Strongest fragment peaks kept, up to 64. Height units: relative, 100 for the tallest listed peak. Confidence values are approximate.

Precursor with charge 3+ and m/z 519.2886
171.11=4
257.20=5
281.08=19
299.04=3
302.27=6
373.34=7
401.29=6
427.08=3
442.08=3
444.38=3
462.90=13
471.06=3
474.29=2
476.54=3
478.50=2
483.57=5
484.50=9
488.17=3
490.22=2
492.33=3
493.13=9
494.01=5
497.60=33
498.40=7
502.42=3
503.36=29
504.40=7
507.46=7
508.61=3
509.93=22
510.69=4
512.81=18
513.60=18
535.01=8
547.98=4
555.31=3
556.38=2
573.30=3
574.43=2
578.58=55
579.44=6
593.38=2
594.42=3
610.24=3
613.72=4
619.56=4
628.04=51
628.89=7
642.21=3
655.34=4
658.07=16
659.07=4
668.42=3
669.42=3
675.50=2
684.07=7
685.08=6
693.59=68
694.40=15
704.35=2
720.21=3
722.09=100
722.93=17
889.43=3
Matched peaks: b2 171.11; b3 302.27; y13^3 462.90; b5 488.17; y5 555.31; y11^2 578.58; y12^2 628.04; y6 668.42; y13^2 693.59; b7 704.35; y14^2 722.09
What it could be:
* IGMVSSEAIIHAISK, 99%
Modifications: none
Chemical formula: C68H118N18O21S
Precursor mass error: +0.0 ppm
Intensity explained: 45%
Bonds covered: 8 of 14
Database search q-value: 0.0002
Neutral mass: 1554.844 Da
Order taken from the database: S6-E7, A8-I9, H11-K15

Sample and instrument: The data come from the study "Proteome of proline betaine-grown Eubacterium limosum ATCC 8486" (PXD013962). Material from Eubacterium limosum was analysed. Recorded for this sample: strain: ATCC 8486; material: cells; medium: defined medium with 50 mM proline betaine; treatment: growth substrate proline betaine. Digestion of the proteins employed trypsin. Acquisition instrument: Orbitrap Fusion. Low-resolution MS/MS; allow 0.5 m/z on fragment masses.